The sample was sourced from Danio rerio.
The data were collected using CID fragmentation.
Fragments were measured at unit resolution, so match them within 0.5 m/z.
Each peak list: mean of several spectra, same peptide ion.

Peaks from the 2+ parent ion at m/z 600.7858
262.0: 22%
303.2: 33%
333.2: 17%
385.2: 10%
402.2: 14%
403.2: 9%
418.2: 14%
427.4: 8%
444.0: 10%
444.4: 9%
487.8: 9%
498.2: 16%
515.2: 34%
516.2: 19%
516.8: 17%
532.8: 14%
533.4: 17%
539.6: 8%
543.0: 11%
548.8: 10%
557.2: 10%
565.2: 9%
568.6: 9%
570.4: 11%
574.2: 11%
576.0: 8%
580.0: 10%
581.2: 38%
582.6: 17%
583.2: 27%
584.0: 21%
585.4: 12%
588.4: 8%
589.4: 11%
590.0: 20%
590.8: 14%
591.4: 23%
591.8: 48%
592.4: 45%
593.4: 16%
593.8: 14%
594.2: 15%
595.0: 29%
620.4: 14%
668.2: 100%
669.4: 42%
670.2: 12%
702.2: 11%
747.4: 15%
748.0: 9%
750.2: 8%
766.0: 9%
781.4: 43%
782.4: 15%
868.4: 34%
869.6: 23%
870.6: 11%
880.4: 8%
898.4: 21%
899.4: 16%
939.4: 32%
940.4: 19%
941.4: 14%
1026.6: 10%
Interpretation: FNASISYDQR (prob. 99%)
Modifications: none
Chemical formula: C52H77N15O18
Intensity explained: 46%
Residues whose order the peaks leave open: F1-N2, Q9-R10
Peaks accounted for:
262.0: b2
303.2: y2
333.2: b3
402.2: b4-H2O
418.2: y3
515.2: b5-H2O
533.4: b5
581.2: y4
591.8: parent-H2O++
620.4: b6
668.2: y5
781.4: y6
782.4: y6 M+1
868.4: y7
869.6: y7 M+1
880.4: b8-H2O
898.4: b8
939.4: y8
940.4: y8 M+1